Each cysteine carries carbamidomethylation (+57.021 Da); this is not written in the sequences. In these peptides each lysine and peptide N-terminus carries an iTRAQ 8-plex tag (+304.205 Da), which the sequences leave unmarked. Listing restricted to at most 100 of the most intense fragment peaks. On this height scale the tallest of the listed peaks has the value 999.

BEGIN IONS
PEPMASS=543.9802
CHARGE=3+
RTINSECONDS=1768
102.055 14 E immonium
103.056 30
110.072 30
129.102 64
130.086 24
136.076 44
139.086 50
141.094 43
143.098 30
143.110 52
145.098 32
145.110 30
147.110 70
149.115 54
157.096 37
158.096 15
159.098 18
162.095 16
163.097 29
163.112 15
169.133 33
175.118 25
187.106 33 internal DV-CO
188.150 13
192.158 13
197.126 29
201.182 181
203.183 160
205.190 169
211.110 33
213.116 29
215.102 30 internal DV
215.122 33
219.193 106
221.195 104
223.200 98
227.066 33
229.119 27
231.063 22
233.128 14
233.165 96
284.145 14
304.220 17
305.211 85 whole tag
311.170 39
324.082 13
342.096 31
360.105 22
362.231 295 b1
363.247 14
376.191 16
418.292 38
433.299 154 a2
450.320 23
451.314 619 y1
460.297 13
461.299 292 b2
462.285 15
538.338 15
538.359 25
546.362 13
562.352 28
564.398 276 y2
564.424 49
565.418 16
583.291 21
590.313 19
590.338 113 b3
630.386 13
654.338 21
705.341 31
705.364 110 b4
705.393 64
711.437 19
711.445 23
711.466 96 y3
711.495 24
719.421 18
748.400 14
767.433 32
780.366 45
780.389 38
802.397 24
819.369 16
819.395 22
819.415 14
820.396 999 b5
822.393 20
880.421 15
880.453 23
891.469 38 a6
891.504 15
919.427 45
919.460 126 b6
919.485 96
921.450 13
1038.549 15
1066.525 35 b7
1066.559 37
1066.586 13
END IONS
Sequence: GVEDDVFIK
Posterior probability: 0.99
Modifications: only the fixed ones; Molecular formula: C60[13C]14H120N16[15N]2O22; Precursor mass error: -2.9 ppm; Intensity explained: 52%; Bonds covered: 8 of 8; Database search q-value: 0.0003; Protein: P-type domain-containing protein (MGAM, A0ABI7Z024); Order not shown by the fragments: none

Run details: The sample material stems from Felis catus. Conditions of this sample: time: 7 days post-infection. The sample was digested using trypsin. MS used: TripleTOF 5600.